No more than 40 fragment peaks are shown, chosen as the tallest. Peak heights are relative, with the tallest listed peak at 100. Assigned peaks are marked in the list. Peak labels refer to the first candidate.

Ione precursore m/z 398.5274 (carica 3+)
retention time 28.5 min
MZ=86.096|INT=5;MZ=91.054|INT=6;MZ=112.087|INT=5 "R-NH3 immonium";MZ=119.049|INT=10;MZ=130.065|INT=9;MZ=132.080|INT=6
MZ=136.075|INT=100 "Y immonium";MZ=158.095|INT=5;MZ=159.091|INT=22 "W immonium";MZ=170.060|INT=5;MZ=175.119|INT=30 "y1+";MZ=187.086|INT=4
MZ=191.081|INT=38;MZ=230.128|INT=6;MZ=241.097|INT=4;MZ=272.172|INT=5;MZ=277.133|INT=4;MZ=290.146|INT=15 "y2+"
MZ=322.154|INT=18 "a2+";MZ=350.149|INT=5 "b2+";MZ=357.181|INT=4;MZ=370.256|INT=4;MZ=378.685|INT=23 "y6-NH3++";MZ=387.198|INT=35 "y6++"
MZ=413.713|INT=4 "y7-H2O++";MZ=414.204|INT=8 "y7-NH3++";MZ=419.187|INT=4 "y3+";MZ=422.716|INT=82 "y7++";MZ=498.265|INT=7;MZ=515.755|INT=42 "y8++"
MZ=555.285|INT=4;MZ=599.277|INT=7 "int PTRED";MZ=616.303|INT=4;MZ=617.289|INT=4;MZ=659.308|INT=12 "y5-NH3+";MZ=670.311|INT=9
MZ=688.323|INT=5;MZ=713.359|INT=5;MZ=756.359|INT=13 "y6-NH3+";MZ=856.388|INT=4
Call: YWAPTREDR [secure]
Mods: none
Error: -1.8 ppm
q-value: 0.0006
Residues whose order the peaks leave open: P4-R6

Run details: The sample derives from Arabidopsis thaliana. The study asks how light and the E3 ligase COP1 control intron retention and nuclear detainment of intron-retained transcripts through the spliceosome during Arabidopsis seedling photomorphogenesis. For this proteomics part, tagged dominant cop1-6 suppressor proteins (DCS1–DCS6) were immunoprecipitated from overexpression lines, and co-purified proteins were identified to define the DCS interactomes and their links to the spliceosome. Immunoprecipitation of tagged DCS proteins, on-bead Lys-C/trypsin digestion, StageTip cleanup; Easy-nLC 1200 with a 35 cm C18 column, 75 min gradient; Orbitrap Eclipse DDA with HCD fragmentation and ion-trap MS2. Proteins were subjected to digestion with trypsin. Precursors were fragmented using HCD.